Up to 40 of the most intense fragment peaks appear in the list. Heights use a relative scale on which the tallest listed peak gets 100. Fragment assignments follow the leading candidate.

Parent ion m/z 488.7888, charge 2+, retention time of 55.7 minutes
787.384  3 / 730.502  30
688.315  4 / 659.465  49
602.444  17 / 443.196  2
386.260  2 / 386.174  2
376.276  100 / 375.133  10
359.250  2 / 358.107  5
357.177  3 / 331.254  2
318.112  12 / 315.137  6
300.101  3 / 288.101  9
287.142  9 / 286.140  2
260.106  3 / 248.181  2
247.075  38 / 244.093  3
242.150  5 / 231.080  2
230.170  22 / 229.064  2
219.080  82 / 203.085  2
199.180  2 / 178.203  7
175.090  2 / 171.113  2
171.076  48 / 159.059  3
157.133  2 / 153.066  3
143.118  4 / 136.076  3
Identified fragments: y1 = 376.276; y3 = 602.444; y4 = 659.465; b3 = 318.112; b4 = 375.133; y1-NH3 = 359.250; b3-H2O = 300.101; whole tag = 230.170
First choice: (ac)-MSGGLLK(tmt), probability 0.80
Precursor neutral mass: 975.563 Da

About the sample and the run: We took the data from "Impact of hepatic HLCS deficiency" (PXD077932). Species: Mus musculus. Proteins were cut into peptides with trypsin. Mass spectrometer Orbitrap Fusion Lumos, fragmentation HCD.